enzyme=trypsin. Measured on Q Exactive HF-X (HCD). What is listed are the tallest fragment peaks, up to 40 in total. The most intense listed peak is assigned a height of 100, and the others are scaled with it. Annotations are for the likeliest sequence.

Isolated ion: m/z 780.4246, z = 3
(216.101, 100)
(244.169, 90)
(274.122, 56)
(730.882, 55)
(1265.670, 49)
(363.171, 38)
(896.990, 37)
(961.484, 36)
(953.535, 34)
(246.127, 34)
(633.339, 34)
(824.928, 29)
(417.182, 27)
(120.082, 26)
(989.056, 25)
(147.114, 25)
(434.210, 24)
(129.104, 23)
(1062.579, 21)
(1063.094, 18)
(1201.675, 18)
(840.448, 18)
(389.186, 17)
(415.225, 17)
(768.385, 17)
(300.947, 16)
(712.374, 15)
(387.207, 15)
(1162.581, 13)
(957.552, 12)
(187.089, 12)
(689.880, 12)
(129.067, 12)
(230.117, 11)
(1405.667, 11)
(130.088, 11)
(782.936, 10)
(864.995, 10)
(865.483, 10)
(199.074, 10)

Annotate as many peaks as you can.
120.082	imm F
129.104	y1-H2O
130.088	y1-NH3
147.114	y1
199.074	b2-NH3
216.101	b2
363.171	b3
415.225	int(IDSV)
417.182	b4-NH3
434.210	b4
633.339	y11^2
689.880	y12^2
712.374	y6
782.936	y14^2
840.448	y15^2
864.995	y16-CH4SO^2
896.990	y16^2
953.535	y17^2
989.056	y18^2
1062.579	y19^2
1201.675	y11-CH4SO
1265.670	y11

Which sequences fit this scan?
1. TNFAIIDSVIPDKNVASLM[+15.9949]FK (firm)

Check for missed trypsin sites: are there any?
The chain stayed uncut after K13, which makes 1.

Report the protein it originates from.
BMP family ABC transporter substrate-binding protein (KII88_01925, A0AB35FXU1, Leuconostoc gelidum), residues 125 to 145 (shared; other genes: 1).

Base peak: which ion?
The annotation at m/z 216.101 is b2, which stands for the first 2 residues (TN), charge 1+.

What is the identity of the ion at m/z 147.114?
At m/z 147.114 the ion is y1, which denotes the last residue (K), charge 1+.